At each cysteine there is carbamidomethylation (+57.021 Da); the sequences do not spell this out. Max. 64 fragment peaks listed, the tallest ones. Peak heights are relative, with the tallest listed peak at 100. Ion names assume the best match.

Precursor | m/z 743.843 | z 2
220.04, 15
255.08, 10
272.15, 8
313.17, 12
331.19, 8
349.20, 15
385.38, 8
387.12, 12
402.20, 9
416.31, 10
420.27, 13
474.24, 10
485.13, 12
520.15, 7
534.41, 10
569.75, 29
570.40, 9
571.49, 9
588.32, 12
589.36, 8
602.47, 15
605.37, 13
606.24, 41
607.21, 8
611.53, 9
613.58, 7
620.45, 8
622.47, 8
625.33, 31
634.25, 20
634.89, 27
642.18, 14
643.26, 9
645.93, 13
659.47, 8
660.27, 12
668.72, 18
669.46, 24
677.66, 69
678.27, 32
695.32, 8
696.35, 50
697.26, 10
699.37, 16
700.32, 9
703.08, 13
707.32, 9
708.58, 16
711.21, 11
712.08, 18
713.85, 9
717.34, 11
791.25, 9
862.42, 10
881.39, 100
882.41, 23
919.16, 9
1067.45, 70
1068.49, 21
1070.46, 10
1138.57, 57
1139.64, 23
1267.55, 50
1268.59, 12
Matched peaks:
220.04 → y_2 +SN
349.20 → y_3 +E
420.27 → y_4 +A
606.24 → y_5 +W
791.25 → y_7 +GQ
862.42 → y_8 +A
1070.46 → y_10 +HA
625.33 → b_6
696.35 → b_7 +A
881.39 → b_9 +GQ
1067.45 → b_10 +W
534.41 → b_10 2+
1138.57 → b_11 +A
1267.55 → b_12 +E
677.66 → b_13 2+ +S
402.20 → y_4-H2O
697.26 → b_7 M+1
882.41 → b_9 M+1
1068.49 → b_10 M+1
1139.64 → b_11 M+1
1268.59 → b_12 M+1
Proposed peptide: GM[Oxidation]VLHAAGQWAESN
Conf.: secure
Chemical formula: C63H95N19O21S; Share of listed intensity explained: 55%; Backbone bonds with an ion: 8 of 13; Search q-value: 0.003; Precursor neutral mass: 1485.671 Da; Peptide ends: one end was not made by the enzyme

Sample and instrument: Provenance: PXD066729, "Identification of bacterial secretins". Sample conditions: organism: Microcoleus autumnalis (Phormidium autumnale); material: cell envelope. Proteins were digested with trypsin. The mass spectrometer used was LTQ Orbitrap Elite, with CID as the fragmentation method. Fragment tolerance: 0.5 m/z.